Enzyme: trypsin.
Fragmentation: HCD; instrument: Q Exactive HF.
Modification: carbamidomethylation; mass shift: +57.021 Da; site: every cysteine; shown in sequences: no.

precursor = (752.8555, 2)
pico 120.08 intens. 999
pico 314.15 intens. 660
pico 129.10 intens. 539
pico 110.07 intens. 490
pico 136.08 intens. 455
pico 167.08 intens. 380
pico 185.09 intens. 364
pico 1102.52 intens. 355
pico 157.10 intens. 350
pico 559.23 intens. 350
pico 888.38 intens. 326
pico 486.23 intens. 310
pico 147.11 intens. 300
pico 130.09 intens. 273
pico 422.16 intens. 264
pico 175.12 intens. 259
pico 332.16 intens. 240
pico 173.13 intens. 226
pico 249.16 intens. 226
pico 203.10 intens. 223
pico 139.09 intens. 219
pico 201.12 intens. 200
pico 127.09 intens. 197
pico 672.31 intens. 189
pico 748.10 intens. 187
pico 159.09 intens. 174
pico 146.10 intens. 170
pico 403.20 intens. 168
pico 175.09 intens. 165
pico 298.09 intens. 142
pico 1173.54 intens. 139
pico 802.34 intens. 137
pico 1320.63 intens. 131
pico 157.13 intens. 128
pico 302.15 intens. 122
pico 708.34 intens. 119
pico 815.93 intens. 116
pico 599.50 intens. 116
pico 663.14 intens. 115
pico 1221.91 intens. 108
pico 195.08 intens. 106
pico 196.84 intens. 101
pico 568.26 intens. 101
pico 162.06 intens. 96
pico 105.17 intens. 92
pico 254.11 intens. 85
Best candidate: [Delta:H(2)C(2)]-GTFATLSELHCDK
Certainty: good, 85%
Theoretical neutral mass: 1503.7028 Da; Matched intensity: 66%; Backbone bonds with an ion: 8 of 12; Neutral mass: 1503.696 Da
Marked peaks:
120.08	imm F
314.15	b3-H2O
129.10	y1-H2O
110.07	imm H
167.08	b2-H2O
185.09	b2
1102.52	y9
157.10	a2
559.23	y4
888.38	y7
486.23	b5-H2O
147.11	y1
130.09	y1-NH3
422.16	y3
332.16	b3
173.13	int. LS-CO
201.12	int. LS
672.31	y5
403.20	b4
298.09	int. HC
1173.54	y10
1320.63	y11